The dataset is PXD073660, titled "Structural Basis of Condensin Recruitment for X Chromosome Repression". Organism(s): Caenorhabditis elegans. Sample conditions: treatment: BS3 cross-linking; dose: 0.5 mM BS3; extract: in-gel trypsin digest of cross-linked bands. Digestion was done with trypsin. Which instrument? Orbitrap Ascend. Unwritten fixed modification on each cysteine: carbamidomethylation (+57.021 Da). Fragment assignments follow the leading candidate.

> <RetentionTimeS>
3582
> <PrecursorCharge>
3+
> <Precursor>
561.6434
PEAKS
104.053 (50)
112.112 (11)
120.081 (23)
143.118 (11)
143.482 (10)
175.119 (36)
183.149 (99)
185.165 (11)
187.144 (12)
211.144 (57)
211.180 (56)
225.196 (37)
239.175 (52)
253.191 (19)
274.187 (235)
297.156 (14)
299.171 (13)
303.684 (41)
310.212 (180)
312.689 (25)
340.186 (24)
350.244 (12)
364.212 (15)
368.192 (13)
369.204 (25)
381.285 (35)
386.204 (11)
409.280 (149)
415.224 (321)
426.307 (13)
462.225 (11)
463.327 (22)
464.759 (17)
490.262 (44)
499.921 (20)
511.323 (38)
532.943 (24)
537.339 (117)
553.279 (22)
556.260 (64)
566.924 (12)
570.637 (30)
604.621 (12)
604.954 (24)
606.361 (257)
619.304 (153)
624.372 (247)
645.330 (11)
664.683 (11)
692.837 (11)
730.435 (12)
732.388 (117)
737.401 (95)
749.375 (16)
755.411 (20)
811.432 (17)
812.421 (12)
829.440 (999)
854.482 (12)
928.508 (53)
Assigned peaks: y1 +R at 175.119 | y2 +V at 274.187 | y4 +TD at 490.262 | y5 +E at 619.304 | y6 +L at 732.388 | y7 +P at 829.440 | y7++ at 415.224 | y8 +V at 928.508 | y8++ at 464.759 | b2 +(+26)-LV at 239.175 | b3 +A at 310.212 | b4 +V at 409.280 | b5 +Q at 537.339 | b6 +S at 624.372 | b7 +M at 755.411 | b8 +V at 854.482 | y7-H2O at 811.432 | y7-NH3 at 812.421 | b6-H2O at 606.361 | b7-H2O at 737.401 | a1 at 112.112 | a2 at 211.180 | a4 at 381.285 | PL-CO internal at 183.149 | PL internal at 211.144 | AVQ internal at 299.171 | PLE internal at 340.186 | AVQS internal at 386.204 | PLETD internal at 556.260 | imm. M at 104.053
Putative IDs:
1. (+26)-LVAVQSMVPLETDVR - high, 90%
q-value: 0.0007 | Source protein: Condensin complex subunit capg-1 (capg-1, G5EFJ4) | Organism: Caenorhabditis elegans | Neutral mass: 1681.908 Da | Order not shown by the fragments: L1-V2, T12-D13